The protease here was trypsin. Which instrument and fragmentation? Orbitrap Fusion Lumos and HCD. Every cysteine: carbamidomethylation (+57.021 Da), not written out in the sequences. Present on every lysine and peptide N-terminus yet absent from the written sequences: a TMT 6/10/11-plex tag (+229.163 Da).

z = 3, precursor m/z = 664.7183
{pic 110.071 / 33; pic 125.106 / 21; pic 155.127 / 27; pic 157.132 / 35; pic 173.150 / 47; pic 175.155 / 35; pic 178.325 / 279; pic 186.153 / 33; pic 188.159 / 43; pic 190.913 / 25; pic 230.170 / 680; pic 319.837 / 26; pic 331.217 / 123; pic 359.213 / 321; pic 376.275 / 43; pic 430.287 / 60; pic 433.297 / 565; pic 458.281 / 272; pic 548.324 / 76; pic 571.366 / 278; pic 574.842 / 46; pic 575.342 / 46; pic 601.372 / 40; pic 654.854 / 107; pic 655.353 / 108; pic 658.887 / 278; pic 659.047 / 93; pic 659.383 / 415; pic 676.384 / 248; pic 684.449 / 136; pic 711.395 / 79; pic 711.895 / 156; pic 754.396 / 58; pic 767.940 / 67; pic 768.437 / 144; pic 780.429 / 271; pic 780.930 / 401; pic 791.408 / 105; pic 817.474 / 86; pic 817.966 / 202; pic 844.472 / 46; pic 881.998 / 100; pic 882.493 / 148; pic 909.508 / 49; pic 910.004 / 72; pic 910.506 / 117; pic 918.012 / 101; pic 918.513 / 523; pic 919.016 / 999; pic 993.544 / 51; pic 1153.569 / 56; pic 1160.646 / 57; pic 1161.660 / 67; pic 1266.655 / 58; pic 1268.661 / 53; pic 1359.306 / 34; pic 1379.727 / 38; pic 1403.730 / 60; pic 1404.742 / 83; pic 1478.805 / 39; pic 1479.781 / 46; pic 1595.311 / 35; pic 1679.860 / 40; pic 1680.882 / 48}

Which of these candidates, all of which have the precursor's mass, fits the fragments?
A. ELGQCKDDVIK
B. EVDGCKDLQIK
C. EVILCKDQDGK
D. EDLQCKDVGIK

C, i.e. EVILCKDQDGK.

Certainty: 99%
Annotated peaks: {"y1": 376.275, "y2": 433.297, "y3": 548.324, "y4": 676.384, "y5": 791.408, "y6 2+": 574.842, "y7 2+": 654.854, "y8 2+": 711.395, "y9 2+": 767.940, "y10 2+": 817.474, "b1": 359.213, "b2": 458.281, "b3": 571.366, "b4": 684.449, "b6 2+": 601.372, "b7 2+": 658.887, "b9 2+": 780.429, "a1": 331.217, "a2": 430.287, "precursor-NH3 3+": 659.047, "intact tag": 230.170, "y6 2+ isotope": 575.342, "y7 2+ isotope": 655.353, "b7 2+ isotope": 659.383, "b9 2+ isotope": 780.930}